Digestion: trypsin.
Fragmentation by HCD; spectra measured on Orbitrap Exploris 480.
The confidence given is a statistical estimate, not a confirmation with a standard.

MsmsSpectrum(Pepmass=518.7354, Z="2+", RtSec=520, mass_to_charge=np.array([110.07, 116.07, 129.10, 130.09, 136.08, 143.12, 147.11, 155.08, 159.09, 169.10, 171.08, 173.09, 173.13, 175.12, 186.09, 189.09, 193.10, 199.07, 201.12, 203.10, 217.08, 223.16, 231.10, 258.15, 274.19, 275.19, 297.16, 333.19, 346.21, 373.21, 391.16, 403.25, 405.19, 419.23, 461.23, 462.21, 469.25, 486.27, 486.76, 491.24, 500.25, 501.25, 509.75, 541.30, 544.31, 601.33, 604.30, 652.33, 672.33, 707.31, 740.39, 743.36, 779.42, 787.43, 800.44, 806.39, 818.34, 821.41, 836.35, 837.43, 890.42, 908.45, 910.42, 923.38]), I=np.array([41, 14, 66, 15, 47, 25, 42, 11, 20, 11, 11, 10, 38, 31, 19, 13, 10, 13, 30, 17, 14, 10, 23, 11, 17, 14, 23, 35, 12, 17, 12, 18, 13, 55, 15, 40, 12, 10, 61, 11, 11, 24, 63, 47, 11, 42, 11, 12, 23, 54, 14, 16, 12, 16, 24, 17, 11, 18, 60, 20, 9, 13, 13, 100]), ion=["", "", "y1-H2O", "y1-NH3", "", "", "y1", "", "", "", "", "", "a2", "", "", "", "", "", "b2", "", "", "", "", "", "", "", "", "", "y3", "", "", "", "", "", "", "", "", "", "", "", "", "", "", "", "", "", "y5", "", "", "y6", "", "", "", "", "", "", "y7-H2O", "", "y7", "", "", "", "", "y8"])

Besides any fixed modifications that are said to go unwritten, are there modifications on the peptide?
Negative.

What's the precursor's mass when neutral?
(m/z − 1.00728) × 2 = 1035.456 Da.

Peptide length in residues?
A total of 9 residues.

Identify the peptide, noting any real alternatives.
LSECEEQAK (0.99)

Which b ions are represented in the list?
b2.

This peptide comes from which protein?
Staphylococcal nuclease domain-containing protein 1 (Snd1, Q78PY7), residues 149 to 157.

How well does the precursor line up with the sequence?
Against the calculated m/z of 518.7344, the error is +1.9 ppm.